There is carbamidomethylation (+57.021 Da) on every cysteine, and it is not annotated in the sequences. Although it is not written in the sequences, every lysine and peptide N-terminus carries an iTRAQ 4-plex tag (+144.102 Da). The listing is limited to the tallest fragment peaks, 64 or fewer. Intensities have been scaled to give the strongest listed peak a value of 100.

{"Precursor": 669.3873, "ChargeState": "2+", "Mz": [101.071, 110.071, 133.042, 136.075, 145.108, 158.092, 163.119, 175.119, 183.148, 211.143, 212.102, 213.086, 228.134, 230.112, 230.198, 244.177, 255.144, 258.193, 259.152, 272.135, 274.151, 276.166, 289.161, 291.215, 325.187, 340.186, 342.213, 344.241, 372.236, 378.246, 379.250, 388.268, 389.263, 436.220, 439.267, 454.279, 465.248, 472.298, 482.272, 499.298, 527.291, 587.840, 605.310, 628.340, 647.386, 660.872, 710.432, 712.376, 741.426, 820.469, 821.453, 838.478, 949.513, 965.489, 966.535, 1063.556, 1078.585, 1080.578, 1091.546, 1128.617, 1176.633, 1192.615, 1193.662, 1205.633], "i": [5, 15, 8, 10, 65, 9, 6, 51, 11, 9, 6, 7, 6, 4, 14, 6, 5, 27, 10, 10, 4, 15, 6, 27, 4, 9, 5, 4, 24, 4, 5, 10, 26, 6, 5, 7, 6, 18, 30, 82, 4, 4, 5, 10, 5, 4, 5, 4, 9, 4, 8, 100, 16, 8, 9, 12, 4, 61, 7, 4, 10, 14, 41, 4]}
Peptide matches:
1) INQPIEPLNR, very strong
Monoisotopic mass: 1336.7585 Da | Mass error: +1.2 ppm | Share of listed intensity explained: 66% | Backbone bonds with an ion: 8 of 9 | Protein's organism: Mus musculus
Marked peaks: {"Q immonium": 101.071, "intact tag": 145.108, "y1-NH3": 158.092, "y1": 175.119, "internal-PI-CO": 183.148, "internal-PI": 211.143, "internal-LN": 228.134, "a1": 230.198, "b1": 258.193, "y2-NH3": 272.135, "y2": 289.161, "internal-PLN": 325.187, "internal-PIE": 340.186, "a2": 344.241, "b2": 372.236, "a3": 472.298, "y4-NH3": 482.272, "y4": 499.298, "y5": 628.340, "precursor-NH3++": 660.872, "b5": 710.432, "y6": 741.426, "y7-H2O": 820.469, "y7": 838.478, "y8-NH3": 949.513, "y8": 966.535, "y9-NH3": 1063.556, "y9": 1080.578}

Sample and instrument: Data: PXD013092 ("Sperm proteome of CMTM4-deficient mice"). The origin of the sample is Mus musculus. Experimental condition: material: sperm; itraq mix: Cmtm4 knockout and wild type. The peptides come from proteins digested with trypsin. The mass spectrometer was Q Exactive.